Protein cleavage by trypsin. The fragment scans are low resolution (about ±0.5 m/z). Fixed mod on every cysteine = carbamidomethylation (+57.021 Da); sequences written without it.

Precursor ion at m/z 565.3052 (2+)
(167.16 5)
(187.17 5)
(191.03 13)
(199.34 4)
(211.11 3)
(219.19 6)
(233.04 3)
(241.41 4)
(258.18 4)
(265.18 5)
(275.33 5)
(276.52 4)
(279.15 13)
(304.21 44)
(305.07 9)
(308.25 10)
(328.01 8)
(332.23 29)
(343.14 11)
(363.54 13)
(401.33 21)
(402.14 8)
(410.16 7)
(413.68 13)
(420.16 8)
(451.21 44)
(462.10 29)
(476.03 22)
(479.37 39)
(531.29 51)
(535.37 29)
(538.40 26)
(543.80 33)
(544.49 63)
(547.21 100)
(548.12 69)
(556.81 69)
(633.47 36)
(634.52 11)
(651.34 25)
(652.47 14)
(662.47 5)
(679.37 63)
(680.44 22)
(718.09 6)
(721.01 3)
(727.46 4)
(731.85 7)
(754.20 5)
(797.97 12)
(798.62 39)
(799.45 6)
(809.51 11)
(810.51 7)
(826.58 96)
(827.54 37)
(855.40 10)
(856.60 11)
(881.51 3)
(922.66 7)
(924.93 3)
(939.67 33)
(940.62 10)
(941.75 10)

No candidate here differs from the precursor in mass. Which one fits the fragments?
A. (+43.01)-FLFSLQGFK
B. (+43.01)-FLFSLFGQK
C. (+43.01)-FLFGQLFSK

B, sequence (+43.01)-FLFSLFGQK.

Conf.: 0.90
Annotated peaks:
ion	m/z
y2	275.33
y3	332.23
y4	479.37
y6	679.37
y7	826.58
y7^2	413.68
y8	939.67
b1	191.03
b2	304.21
b3	451.21
b4	538.40
b5	651.34
b6	798.62
b7	855.40
y2-NH3	258.18
y6-NH3	662.47
y7-NH3	809.51
y8-NH3	922.66
b5-H2O	633.47
b5-H2O 13C	634.52
b5 13C	652.47
y6 13C	680.44
b6 13C	799.45
y7-NH3 13C	810.51
y7 13C	827.54
y8 13C	940.62